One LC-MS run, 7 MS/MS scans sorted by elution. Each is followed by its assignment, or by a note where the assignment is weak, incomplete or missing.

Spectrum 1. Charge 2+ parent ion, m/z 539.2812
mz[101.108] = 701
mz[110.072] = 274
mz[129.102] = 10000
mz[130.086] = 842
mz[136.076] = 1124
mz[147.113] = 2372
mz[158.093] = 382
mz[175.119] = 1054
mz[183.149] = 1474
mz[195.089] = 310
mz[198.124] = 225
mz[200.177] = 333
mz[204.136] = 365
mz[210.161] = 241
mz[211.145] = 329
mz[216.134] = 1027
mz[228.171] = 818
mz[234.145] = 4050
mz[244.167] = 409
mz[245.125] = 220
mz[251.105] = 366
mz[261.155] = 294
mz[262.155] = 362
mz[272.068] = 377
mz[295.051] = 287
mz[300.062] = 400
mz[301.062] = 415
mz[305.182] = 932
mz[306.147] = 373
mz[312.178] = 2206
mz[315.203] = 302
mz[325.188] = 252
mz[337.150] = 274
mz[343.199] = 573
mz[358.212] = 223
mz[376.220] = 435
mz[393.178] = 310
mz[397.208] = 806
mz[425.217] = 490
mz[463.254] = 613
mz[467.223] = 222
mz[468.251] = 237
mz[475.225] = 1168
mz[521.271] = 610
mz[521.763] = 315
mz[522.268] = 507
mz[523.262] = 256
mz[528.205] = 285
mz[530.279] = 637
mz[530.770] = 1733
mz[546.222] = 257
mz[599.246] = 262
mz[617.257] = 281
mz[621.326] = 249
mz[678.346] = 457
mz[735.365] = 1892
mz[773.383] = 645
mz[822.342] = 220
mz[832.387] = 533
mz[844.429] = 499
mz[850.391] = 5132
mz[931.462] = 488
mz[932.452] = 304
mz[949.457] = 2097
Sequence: KVDGGGTSAASK (prob. 0.99)
Mods: none; Monoisotopic mass: 1076.5462 Da; Protein's organism: Homo sapiens
Ion assignments: {"a1": 101.108, "y1-H2O": 129.102, "y1-NH3": 130.086, "y1": 147.113, "a2": 200.177, "b2-H2O": 210.161, "b2-NH3": 211.145, "y2-H2O": 216.134, "b2": 228.171, "y2": 234.145, "y3": 305.182, "a3": 315.203, "b3-H2O": 325.188, "b3": 343.199, "y4-H2O": 358.212, "y4": 376.220, "y5": 463.254, "y11++": 475.225, "prec-H2O++": 530.279, "prec-NH3++": 530.770, "y7": 621.326, "y8": 678.346, "y9": 735.365, "b9": 773.383, "y10-H2O": 832.387, "b10": 844.429, "y10": 850.391, "b11": 931.462, "y11": 949.457}

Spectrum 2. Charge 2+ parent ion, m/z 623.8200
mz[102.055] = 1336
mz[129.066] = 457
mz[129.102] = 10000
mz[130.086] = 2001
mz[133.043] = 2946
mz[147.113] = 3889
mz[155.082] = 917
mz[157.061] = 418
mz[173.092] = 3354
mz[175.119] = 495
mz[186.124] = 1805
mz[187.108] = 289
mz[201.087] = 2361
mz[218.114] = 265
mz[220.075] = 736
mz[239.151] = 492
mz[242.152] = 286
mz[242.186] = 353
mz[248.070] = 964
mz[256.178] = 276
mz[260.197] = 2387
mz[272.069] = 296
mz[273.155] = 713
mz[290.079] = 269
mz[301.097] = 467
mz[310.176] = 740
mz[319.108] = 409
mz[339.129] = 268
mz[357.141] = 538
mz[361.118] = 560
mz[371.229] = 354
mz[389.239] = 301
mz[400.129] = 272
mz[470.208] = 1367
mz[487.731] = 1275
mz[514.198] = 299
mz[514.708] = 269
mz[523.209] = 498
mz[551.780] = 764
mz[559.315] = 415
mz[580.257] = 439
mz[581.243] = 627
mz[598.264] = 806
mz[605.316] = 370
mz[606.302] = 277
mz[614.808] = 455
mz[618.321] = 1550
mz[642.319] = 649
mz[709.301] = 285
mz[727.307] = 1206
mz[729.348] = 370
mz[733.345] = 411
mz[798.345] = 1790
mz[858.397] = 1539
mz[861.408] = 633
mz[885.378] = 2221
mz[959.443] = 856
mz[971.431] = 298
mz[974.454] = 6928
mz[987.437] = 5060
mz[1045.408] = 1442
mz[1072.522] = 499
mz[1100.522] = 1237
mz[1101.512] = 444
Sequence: VRQEESEQ[+0.9840]IK (prob. 0.99)
Mods: deamidation on Q8; Monoisotopic mass: 1245.6201 Da; Protein's organism: Homo sapiens
Ion assignments: {"imm(E)": 102.055, "y1-H2O": 129.102, "y1-NH3": 130.086, "y1": 147.113, "b2-NH3": 239.151, "y2-H2O": 242.186, "b2": 256.178, "y2": 260.197, "y3-H2O": 371.229, "y3": 389.239, "y5": 605.316, "prec-H2O++": 614.808, "b5": 642.319, "b6": 729.348, "b7": 858.397, "a8": 959.443, "b8": 987.437, "a9": 1072.522, "b9": 1100.522}

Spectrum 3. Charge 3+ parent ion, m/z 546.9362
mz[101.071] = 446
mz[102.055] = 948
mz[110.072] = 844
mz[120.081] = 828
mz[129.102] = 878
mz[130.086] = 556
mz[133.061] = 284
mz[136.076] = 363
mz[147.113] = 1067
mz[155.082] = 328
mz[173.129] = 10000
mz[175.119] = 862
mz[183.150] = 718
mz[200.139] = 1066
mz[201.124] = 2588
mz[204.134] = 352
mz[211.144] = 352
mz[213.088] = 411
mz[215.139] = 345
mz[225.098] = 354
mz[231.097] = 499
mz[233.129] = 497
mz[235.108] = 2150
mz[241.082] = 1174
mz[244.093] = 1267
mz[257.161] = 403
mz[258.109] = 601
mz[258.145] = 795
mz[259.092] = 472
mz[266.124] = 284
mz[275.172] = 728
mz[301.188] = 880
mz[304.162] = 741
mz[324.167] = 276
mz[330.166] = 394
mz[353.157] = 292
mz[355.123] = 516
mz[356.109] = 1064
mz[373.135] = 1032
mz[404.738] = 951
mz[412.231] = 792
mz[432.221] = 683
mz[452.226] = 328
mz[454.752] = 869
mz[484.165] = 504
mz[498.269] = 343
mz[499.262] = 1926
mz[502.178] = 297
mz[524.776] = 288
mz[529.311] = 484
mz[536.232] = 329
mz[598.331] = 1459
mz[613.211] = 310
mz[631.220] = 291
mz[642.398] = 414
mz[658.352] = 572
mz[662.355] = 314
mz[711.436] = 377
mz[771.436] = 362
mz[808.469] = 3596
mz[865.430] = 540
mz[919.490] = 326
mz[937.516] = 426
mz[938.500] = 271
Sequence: SLEEDQEPIVSHQK (prob. 0.99)
Mods: none; Monoisotopic mass: 1637.7897 Da; Protein's organism: Homo sapiens
Ion assignments: {"imm(Q)": 101.071, "imm(E)": 102.055, "imm(H)": 110.072, "y1-H2O": 129.102, "y1-NH3": 130.086, "y1": 147.113, "a2": 173.129, "internal PI-CO": 183.150, "b2": 201.124, "internal PI": 211.144, "internal SH": 225.098, "internal EE-CO": 231.097, "internal EE-H2O": 241.082, "internal DQ": 244.093, "y2-H2O": 257.161, "internal QE": 258.109, "y2-NH3": 258.145, "internal EE": 259.092, "internal HQ": 266.124, "y2": 275.172, "internal VSH": 324.167, "b3": 330.166, "internal SHQ": 353.157, "internal EDQ-H2O": 355.123, "internal EDQ": 373.135, "y7++": 404.738, "y3": 412.231, "internal VSHQ": 452.226, "y4": 499.262, "internal EEDQ": 502.178, "y9-NH3++": 524.776, "y5": 598.331, "y7": 808.469, "y8": 937.516}

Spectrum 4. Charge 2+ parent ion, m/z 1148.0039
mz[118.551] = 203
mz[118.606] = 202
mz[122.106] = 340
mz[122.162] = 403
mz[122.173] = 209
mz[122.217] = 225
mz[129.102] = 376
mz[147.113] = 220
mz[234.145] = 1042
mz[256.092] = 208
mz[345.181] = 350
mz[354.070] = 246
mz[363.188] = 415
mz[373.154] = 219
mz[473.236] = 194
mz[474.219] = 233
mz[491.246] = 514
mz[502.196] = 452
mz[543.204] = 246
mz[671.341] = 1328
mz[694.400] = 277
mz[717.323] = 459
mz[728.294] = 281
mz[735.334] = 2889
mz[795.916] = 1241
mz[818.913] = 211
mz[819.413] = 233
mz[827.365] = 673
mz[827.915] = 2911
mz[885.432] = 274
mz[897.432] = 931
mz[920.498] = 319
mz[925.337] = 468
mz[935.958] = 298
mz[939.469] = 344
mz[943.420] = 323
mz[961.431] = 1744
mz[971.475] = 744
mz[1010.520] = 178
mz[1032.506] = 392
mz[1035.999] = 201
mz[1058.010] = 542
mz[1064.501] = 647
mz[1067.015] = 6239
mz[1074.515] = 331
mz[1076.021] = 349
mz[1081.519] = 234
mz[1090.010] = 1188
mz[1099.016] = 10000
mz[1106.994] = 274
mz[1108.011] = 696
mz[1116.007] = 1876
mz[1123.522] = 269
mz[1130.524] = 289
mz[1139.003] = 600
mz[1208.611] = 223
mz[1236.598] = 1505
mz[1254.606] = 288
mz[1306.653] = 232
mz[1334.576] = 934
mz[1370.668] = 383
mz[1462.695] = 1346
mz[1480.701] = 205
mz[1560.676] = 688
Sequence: S[+79.9663]GEATDGARPQALPEP[+15.9949]MQESK (prob. 0.60); alternatively S[+79.9663]GEATDGARPQALPEPM[+15.9949]QESK (prob. 0.35)
The fragments leave the site open.
Protein's organism: Homo sapiens
Ion assignments under the best match: {"y1-H2O": 129.102, "y1": 147.113, "y2": 234.145, "b3-H3PO4": 256.092, "y3-H2O": 345.181, "b3": 354.070, "y3": 363.188, "internal P[+15.9949]MQ": 373.154, "y4-H2O": 473.236, "y4-NH3": 474.219, "y4": 491.246, "internal EP[+15.9949]MQ": 502.196, "b6-H3PO4": 543.204, "y6-H2O": 717.323, "internal PEP[+15.9949]MQE": 728.294, "y6": 735.334, "y15-H2O++": 818.913, "y15-NH3++": 819.413, "b9-H3PO4": 827.365, "y15++": 827.915, "y16++": 885.432, "b9": 925.337, "y17++": 935.958, "y8-H2O": 943.420, "y8": 961.431, "y18++": 971.475, "y19++": 1035.999, "y20++": 1064.501, "y9": 1074.515, "prec-H3PO4++": 1099.016, "b12-H3PO4": 1123.522, "prec-H2O++": 1139.003, "b13-H3PO4": 1236.598, "b13": 1334.576, "y12": 1370.668, "b15-H3PO4": 1462.695, "b15": 1560.676}

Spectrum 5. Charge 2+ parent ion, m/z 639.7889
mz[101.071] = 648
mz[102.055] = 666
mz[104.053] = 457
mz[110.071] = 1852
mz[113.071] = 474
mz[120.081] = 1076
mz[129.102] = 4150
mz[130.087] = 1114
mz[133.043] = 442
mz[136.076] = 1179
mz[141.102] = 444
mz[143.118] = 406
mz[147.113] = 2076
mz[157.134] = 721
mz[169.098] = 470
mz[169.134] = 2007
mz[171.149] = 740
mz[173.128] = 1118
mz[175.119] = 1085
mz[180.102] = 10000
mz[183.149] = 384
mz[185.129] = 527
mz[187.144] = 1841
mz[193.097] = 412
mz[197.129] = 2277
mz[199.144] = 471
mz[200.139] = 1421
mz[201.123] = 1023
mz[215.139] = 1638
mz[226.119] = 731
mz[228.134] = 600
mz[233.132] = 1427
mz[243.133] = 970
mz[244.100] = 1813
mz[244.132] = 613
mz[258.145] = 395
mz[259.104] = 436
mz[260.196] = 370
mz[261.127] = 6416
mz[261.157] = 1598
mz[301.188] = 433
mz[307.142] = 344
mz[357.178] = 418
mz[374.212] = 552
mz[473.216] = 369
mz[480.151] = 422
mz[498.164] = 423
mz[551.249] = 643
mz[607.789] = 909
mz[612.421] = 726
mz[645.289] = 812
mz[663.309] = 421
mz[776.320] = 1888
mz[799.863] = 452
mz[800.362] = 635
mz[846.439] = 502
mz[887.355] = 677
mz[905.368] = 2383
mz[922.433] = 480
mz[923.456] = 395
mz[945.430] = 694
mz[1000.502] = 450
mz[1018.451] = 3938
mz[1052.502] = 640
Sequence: LM[+15.9949]IEMD[-18.0106]GTENK (prob. 0.55); alternatively LM[+15.9949]IEMDGT[-18.0106]ENK (prob. 0.20); alternatively LM[+15.9949]IEMDGTE[-18.0106]NK (prob. 0.15)
The fragments leave the site open.
Ion assignments under the best match: {"imm(E)": 102.055, "imm(M)": 104.053, "y1-H2O": 129.102, "y1-NH3": 130.087, "y1": 147.113, "b2-CH4SO": 197.129, "a2": 233.132, "y2-NH3": 244.132, "b2": 261.127, "y2": 261.157, "b3": 374.212, "prec-CH4SO++": 607.789, "y6": 645.289, "y7": 776.320, "y8-H2O": 887.355, "y8": 905.368, "y9": 1018.451}

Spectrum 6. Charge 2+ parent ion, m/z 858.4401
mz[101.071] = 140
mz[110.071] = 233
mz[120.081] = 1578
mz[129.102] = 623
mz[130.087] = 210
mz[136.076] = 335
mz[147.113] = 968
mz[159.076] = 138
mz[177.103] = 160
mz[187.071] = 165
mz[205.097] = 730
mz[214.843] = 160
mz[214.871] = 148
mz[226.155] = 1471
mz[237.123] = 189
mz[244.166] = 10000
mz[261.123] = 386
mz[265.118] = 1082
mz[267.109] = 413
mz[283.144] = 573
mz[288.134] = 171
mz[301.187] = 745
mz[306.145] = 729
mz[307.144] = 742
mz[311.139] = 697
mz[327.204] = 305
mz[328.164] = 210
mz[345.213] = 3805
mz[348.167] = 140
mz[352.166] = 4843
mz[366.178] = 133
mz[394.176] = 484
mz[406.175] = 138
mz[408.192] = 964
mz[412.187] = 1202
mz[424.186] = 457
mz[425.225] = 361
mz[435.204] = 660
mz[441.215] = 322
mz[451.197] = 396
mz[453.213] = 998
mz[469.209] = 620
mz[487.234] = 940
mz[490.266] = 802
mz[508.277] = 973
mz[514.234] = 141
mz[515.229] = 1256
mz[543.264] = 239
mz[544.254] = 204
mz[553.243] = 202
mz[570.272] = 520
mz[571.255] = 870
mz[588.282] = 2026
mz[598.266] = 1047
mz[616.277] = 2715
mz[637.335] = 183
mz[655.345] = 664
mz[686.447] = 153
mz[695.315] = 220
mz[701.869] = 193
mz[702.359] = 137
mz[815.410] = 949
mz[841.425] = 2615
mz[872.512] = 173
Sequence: unknown

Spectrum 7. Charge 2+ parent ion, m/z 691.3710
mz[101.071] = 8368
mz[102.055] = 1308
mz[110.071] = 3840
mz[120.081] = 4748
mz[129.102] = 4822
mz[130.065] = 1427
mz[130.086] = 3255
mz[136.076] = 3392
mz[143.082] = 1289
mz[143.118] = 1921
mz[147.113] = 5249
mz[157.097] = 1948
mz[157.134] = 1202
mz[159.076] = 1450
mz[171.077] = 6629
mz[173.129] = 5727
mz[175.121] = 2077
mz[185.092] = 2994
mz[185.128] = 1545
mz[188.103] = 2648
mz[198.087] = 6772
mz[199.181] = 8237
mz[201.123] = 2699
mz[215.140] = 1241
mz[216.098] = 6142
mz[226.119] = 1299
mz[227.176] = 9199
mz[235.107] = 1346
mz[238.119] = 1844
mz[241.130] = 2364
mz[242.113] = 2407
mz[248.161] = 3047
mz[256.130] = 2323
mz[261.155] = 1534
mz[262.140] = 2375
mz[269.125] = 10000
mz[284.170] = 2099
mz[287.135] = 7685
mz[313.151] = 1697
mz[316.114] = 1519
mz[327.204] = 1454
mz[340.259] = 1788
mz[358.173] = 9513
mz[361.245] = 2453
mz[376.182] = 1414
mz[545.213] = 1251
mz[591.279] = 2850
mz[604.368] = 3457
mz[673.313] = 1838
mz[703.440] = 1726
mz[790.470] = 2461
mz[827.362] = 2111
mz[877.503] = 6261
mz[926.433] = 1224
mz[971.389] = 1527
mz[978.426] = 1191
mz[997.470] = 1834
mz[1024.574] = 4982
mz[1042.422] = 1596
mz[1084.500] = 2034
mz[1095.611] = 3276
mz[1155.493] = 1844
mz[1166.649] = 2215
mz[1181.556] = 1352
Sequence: [+57.0215]-ASAAFSSVGSVITK (prob. 0.75); alternatively something else (prob. 0.25)
Ion assignments: {"a1": 101.071, "imm(F)": 120.081, "y1-H2O": 129.102, "y1-NH3": 130.086, "internal AA": 143.082, "y1": 147.113, "internal VG": 157.097, "internal SA": 159.076, "a2": 188.103, "b2-H2O": 198.087, "internal IT": 215.140, "b2": 216.098, "internal FS": 235.107, "y2": 248.161, "b3-H2O": 269.125, "b3": 287.135, "b4": 358.173, "y3": 361.245, "y6": 604.368, "y7": 703.440, "y8": 790.470, "y9": 877.503, "y10": 1024.574, "y11": 1095.611, "y12": 1166.649}

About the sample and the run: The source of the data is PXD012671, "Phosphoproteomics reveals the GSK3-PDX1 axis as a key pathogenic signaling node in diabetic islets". The study's record names Homo sapiens and Mus musculus. Sample details: material: pancreatic islets. Proteins were cut into peptides with trypsin. Recorded with HCD fragmentation (instrument: Q Exactive).